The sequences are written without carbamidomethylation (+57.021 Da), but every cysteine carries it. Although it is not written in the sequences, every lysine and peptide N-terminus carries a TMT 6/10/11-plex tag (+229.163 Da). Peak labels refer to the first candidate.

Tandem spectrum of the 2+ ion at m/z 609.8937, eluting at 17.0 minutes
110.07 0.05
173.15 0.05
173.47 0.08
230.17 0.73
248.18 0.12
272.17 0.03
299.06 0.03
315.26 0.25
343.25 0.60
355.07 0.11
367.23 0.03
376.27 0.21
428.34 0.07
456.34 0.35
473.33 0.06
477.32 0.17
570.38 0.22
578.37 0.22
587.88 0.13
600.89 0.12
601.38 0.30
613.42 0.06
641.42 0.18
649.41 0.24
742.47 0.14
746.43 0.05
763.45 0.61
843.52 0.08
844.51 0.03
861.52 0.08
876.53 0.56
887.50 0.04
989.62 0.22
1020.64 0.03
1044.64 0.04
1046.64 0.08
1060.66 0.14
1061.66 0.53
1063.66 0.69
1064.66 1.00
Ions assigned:
* 376.27 = y1
* 477.32 = y2
* 578.37 = y3
* 649.41 = y4
* 763.45 = y5
* 876.53 = y6
* 343.25 = b1
* 456.34 = b2
* 570.38 = b3
* 641.42 = b4
* 742.47 = b5
* 843.52 = b6
* 746.43 = y5-NH3
* 315.26 = a1
* 428.34 = a2
* 613.42 = a4
* 600.89 = precursor-H2O²⁺
* 601.38 = precursor-NH3²⁺
* 230.17 = intact tag
Top hit: LINATTK
Confidence in the match: confident
Could also be: none
Modifications: only the fixed ones
Theoretical neutral mass: 1217.7749 Da
Mass error: -1.7 ppm
Matched intensity: 59%
Cleavages seen: 6 of 6
Protein match: Cofilin (CTHT_0006070, G0RYB2)
Position in protein: 58-64
Protein's organism: Chaetomium thermophilum
Neutral mass: 1217.773 Da
Order not fixed by the main ion series: none

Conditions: Species sampled: Thermochaetoides thermophila. Experimental condition: strain: CGMCC 3.17990; material: mycelium; medium: CCM medium; time: 3 days growth; temperature: 30, 50 and 55 °C mixed in one TMT set; fraction: 5. enzyme=trypsin. Instrument = Q Exactive Plus; fragmentation = HCD.